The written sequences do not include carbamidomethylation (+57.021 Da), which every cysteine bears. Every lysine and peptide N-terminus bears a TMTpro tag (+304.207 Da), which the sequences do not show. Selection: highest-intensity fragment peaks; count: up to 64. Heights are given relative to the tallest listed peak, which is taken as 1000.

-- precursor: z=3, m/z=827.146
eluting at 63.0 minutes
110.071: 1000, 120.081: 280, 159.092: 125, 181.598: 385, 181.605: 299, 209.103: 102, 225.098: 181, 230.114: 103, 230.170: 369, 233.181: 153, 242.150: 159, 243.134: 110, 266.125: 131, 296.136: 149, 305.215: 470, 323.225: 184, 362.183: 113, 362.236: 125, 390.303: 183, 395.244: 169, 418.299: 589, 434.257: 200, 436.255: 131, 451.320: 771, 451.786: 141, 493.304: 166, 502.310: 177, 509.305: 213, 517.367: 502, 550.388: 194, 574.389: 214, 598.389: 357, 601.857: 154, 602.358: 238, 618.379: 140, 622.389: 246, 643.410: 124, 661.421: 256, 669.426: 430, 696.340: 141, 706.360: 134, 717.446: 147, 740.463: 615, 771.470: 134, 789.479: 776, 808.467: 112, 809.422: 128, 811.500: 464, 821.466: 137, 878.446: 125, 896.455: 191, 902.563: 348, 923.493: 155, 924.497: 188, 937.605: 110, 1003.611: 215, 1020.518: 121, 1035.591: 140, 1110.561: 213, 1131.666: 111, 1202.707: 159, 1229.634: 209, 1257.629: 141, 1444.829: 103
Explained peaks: y1 at 451.320, y2 at 598.389, y3 at 669.426, y4 at 740.463, y5 at 811.500, y7 at 1035.591, b1 at 418.299, b2 at 517.367, b3 at 574.389, b4 at 661.421, b5 at 789.479, b6 at 902.563, b7 at 1003.611, b8 at 1131.666, b9 at 1202.707, b11 at 1444.829, b4-H2O at 643.410, b5-H2O at 771.470, a1 at 390.303, p-NH3+++ at 821.466, HA internal at 209.103, SH internal at 225.098, TQ internal at 230.114, QL internal at 242.150, LE internal at 243.134, SHA internal at 296.136, imm(H) at 110.071, imm(F) at 120.081, tag ion at 305.215
Proposed peptide: LVGSQLTQALESHAAAFK [firm, 99%]
Calculated mass: 2478.4092 Da
Intensity explained: 60%
Protein's organism: Mus musculus
Observed mass: 2478.416 Da
Stretches of unproven order: L10-E11, S12-H13

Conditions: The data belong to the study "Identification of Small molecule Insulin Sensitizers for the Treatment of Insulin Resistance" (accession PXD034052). In terms of species, the sample is from Mus musculus. Sample conditions: multiplex: pooled TMTpro-16plex channels of mixed experimental conditions. The peptides come from proteins digested with trypsin. Fragmentation by HCD; spectra measured on Orbitrap Eclipse.